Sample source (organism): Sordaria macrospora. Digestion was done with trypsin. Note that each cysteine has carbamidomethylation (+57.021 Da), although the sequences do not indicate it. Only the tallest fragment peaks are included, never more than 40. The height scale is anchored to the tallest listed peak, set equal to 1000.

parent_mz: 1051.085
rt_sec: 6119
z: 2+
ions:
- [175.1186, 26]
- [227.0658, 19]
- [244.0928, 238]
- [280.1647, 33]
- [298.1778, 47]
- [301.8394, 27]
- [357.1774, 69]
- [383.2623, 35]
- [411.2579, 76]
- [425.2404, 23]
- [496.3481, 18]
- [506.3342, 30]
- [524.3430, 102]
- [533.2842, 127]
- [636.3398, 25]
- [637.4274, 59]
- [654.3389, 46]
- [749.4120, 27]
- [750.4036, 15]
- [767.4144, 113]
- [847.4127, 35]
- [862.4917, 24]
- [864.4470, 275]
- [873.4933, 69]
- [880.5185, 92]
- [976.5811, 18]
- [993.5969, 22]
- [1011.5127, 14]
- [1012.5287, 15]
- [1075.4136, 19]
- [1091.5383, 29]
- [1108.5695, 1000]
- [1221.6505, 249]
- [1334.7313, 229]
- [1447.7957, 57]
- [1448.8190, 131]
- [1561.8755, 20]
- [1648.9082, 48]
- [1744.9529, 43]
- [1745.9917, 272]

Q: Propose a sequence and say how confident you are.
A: DQLPSLLLLPFPPHPFNR - high, 99%

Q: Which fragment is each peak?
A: 175.1186 = y1, 227.0658 = b2-NH3, 244.0928 = b2, 280.1647 = internal LPS-H2O, 298.1778 = internal LPS, 357.1774 = b3, 411.2579 = internal LPSL, 524.3430 = internal PSLLL, 533.2842 = y4, 636.3398 = b6-H2O, 637.4274 = internal PSLLLL, 654.3389 = b6, 749.4120 = b7-H2O, 750.4036 = b7-NH3, 847.4127 = y7-NH3, 862.4917 = b8-H2O, 864.4470 = y7, 880.5185 = b8, 976.5811 = b9-NH3, 993.5969 = b9, 1011.5127 = y8, 1091.5383 = y9-NH3, 1108.5695 = y9, 1221.6505 = y10, 1334.7313 = y11, 1648.9082 = b15-NH3

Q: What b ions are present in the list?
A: b2, b3, b6, b8 and b9.

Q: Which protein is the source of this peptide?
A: Pantetheine-phosphate adenylyltransferase family protein (SMACR_07437, A0A8S8ZP80), residues 10 to 27.

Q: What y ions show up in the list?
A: y1, y4, y7, y8, y9, y10 and y11.

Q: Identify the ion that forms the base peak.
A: At m/z 1108.5695: y9, corresponding to the last 9 residues (PFPPHPFNR), charge 1+.